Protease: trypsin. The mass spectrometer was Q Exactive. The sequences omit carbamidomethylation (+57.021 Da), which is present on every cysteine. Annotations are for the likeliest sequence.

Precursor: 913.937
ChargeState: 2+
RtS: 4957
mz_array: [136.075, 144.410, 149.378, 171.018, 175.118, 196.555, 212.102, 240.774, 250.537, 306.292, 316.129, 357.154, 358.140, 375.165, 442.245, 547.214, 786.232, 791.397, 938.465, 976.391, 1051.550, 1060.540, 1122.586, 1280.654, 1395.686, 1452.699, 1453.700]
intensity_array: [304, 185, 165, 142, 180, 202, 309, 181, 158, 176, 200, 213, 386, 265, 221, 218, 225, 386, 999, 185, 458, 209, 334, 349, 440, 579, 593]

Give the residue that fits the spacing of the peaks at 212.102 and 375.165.
Measured gap 163.063 versus residue mass 163.063: a match to tyrosine (Y).

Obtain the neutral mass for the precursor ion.
Neutral mass = 2 × (m/z − 1.00728) = 1825.859 Da.

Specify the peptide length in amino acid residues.
The peptide is 18 residues long.

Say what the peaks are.
175.12: y1 +R | 791.40: y8 | 938.47: y9 +F | 1051.55: y10 +I | 1122.59: y11 +A | 1280.65: y13 +GT | 1395.69: y14 +N(deam) | 1452.70: y15 +G | 212.10: b2 +NP | 375.17: b3 +Y | 547.21: b5 +GN(deam) | 357.15: b3-18 | 358.14: b3-17 | 136.08: Y immonium | 1453.70: y15 isotope

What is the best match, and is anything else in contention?
1. NPYGN(deam)GTAIFTTNGATAR (prob. 0.98)

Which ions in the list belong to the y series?
y1, y8, y9, y10, y11, y13, y14 and y15.